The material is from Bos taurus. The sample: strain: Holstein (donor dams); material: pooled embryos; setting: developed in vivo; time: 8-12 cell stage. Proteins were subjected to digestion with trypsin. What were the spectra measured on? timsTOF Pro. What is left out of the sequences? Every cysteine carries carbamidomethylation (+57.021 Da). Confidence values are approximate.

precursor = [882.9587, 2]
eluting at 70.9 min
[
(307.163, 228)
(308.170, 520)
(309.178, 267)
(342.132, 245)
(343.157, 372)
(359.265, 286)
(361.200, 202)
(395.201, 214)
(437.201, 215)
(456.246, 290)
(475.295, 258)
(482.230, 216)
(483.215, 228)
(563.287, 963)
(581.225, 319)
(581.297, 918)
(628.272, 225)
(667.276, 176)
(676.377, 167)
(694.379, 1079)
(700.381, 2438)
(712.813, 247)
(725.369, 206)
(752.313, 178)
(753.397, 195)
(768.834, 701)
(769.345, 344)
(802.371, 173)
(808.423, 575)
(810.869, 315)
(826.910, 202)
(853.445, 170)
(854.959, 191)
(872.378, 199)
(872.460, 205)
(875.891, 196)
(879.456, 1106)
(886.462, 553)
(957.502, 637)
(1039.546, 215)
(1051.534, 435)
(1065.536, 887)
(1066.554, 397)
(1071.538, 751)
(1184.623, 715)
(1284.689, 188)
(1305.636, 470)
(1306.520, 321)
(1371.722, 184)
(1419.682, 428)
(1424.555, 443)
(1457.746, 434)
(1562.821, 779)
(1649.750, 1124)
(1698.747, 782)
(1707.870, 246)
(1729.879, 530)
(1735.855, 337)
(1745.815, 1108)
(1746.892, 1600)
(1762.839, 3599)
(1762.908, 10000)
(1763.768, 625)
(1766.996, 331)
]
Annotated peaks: 308.170 b3, 359.265 y3, 395.201 b4, 482.230 b5, 563.287 b6-18, 581.297 b6, 676.377 b7-18, 694.379 b7, 700.381 y6, 808.423 b8, 879.456 b9, 886.462 y7, 957.502 y8, 1065.536 b10, 1071.538 y9, 1184.623 y10, 1457.746 y13, 1707.870 y15
Leading candidate: GHISSVLNAWPEDVIK
Match confidence: 99%
Formula: C80H125N21O24
Theoretical neutral mass: 1763.9206 Da
Precursor mass error: -10.1 ppm
Cleavages seen: 10 of 15
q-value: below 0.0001
Species: Bos taurus
Measured neutral mass: 1763.903 Da